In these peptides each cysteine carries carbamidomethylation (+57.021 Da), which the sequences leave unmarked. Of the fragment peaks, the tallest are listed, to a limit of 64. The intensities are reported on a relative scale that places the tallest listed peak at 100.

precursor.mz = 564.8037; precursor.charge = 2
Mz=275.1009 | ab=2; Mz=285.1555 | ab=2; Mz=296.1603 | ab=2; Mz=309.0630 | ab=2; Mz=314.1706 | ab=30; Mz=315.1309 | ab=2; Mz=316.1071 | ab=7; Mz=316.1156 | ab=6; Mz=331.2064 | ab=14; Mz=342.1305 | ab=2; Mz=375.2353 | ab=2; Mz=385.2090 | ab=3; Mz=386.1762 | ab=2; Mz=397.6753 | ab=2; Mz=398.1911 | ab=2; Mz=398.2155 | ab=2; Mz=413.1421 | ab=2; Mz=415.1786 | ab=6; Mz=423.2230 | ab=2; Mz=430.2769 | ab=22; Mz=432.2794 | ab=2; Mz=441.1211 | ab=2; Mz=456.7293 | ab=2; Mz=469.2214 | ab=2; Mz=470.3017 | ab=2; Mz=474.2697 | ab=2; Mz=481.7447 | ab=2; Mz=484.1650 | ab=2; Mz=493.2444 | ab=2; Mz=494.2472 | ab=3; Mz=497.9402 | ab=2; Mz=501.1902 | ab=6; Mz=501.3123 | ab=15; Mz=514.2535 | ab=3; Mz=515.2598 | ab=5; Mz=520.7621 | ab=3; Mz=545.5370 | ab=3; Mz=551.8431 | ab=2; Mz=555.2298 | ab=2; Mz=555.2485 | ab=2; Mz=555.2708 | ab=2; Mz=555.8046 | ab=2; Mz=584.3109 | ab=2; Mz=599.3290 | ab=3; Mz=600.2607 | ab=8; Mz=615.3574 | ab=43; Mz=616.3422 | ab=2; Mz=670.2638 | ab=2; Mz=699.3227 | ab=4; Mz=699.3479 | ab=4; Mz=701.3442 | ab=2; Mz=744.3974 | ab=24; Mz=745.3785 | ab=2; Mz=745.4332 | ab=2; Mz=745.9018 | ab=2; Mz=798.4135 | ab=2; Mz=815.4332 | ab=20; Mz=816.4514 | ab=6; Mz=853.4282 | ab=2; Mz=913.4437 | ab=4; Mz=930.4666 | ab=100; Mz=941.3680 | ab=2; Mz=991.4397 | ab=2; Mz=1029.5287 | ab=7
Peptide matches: {"VVDAENAVVGR": "secure, 99%"}
Formula: C47H81N15O17
Theoretical neutral mass: 1127.5935 Da
Intensity explained: 74%
Source protein: Large ribosomal subunit protein uL13 (rplM, A0A0H3C7X8)
Residues the ladder does not order: V9-R11
Interpreted peaks:
285.1555 → NAV internal
296.1603 → b3-18
314.1706 → b3
315.1309 → AEN internal
316.1156 → DAE internal
331.2064 → y3
385.2090 → b4
415.1786 → VDAE internal
430.2769 → y4
456.7293 → y9-18(2+)
501.3123 → y5
514.2535 → b5
515.2598 → y10(2+)
555.8046 → p-18(2+)
615.3574 → y6
699.3227 → b7
744.3974 → y7
798.4135 → b8
815.4332 → y8
913.4437 → y9-17
930.4666 → y9
1029.5287 → y10

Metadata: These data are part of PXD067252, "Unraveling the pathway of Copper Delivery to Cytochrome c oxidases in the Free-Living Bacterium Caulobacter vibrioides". Derived from Caulobacter vibrioides NA1000. The sample: strain: NA1000; material: whole cells. Peptides were produced with trypsin as the protease. The mass spectrometer used for acquisition was timsTOF Pro.